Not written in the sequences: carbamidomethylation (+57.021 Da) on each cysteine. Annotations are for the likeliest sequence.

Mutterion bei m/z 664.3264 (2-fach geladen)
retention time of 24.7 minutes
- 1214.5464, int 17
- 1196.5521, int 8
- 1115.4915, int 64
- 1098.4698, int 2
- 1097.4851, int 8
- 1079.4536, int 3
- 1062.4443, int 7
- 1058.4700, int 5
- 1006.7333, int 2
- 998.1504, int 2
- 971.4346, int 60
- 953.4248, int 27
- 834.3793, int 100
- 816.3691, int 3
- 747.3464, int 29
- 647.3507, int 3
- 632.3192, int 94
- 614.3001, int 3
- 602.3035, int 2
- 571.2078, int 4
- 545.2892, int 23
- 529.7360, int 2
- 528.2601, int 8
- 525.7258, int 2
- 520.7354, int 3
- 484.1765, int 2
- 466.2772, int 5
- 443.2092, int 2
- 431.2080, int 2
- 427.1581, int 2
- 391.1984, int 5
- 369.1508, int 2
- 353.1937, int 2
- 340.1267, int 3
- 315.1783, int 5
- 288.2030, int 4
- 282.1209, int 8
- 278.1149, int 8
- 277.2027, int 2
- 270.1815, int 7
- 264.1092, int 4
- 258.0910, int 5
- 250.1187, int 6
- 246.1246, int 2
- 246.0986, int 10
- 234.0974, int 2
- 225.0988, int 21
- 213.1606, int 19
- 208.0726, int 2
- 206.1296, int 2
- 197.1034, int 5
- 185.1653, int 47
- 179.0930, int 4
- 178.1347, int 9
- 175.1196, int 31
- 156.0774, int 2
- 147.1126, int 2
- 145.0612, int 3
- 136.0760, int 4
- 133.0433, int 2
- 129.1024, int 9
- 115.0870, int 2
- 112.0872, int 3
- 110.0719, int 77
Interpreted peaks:
175.1196	y_1
288.2030	y_2
545.2892	y_4
632.3192	y_5
747.3464	y_6
834.3793	y_7
971.4346	y_8
1058.4700	y_9
529.7360	y_9(2+)
1115.4915	y_10
1214.5464	y_11
213.1606	b_2
270.1815	b_3
431.2080	y_3-NH3
528.2601	y_4-NH3
816.3691	y_7-H2O
953.4248	y_8-H2O
1097.4851	y_10-H2O
1098.4698	y_10-NH3
1196.5521	y_11-H2O
185.1653	a_2
145.0612	int(GS)
197.1034	int(SH-CO)
225.0988	int(SH)
258.0910	int(PC)
264.1092	int(GSH-H2O)
282.1209	int(GSH)
340.1267	int(HSD)
369.1508	int(GSHS)
427.1581	int(SHSD)
110.0719	immonium H
112.0872	immonium R-NH3
133.0433	immonium C(cam)
Assignment: LVGSHSDSPCLR, high, 99%
Modifications: only the fixed ones | Molecular formula: C54H90N18O19S | Monoisotopic mass: 1326.6350 Da | Mass error: +2.4 ppm | Matched intensity: 86% | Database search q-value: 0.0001 | Precursor neutral mass: 1326.638 Da | Order not shown by the fragments: P9-C10

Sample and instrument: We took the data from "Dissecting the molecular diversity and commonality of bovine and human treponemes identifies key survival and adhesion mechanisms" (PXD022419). The digestion used trypsin. Tandem mass spectra were obtained on Q Exactive.